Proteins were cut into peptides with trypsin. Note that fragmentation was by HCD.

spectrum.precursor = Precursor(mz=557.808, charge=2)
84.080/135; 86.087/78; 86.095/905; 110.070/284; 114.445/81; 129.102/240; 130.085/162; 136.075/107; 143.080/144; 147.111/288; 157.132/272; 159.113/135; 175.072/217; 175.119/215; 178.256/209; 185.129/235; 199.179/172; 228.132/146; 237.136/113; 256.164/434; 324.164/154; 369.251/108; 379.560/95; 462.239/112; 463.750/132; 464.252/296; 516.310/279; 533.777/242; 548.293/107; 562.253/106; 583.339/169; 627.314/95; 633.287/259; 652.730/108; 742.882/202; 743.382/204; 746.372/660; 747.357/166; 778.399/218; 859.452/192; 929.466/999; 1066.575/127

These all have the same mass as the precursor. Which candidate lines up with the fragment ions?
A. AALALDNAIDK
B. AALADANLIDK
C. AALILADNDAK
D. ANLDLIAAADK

AALILADNDAK, choice C. For the b and y ions, the match counts are 4 for A, 5 for B, 8 for C and 1 for D.

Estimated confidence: 0.99
Matched peaks:
immonium L/I	86.095
y7	746.372
b3	256.164
y1	147.111
y6	633.287
y1-H2O	129.102
y8	859.452
y1-NH3	130.085
b2	143.080
immonium K-NH3	84.080
b4	369.251
y5	562.253